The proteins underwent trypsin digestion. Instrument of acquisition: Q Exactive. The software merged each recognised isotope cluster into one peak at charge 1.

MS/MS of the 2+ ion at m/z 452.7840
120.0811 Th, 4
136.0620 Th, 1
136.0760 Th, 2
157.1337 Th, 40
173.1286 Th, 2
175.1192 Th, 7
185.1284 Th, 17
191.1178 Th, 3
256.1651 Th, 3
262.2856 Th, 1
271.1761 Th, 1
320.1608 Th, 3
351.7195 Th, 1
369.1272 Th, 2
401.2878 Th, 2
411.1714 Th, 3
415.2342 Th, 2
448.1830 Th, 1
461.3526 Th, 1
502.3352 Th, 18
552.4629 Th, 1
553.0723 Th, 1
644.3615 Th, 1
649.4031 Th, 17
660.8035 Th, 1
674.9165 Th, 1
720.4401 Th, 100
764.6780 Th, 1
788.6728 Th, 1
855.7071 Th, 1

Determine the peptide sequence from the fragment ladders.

In neutral form, the 2+ precursor at m/z 452.7840 has a mass of 903.553 Da.

y series from the C-terminal end, starting value H2O + H+ (19.018):
y1 175.1192: +156.1014 = R
y3 401.2878: +226.1686 = perhaps L/I + L/I
y4 502.3352: +101.0474 = T
y5 649.4031: +147.0679 = F
y6 720.4401: +71.0370 = A
What is left from the last y ion to MH+: 184.12 = a gap (could be A + L/I, in either order)

b ladder from the N-terminus, baseline proton = 1.007:
b2 185.1284: +184.1211 = a gap (could be A + L/I, in either order)
b3 256.1651: +71.0367 = A

These singly charged ions give only part of the sequence: [gap 184.1211]AFT[gap 226.1686]R.

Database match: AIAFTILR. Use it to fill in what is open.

AI accounts for the 184.1211 gap (calc. 184.121).
IL accounts for the 226.1686 gap (calc. 226.168).
Total: 903.554 Da calculated, 903.553 Da from the precursor.

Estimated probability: 99%
Marked peaks: {"120.08": "immonium F", "157.13": "a2", "175.12": "y1", "185.13": "b2", "256.17": "b3", "271.18": "y2-17", "320.16": "int AFT", "351.72": "y6-18^2", "401.29": "y3", "502.34": "y4", "649.40": "y5", "720.44": "y6"}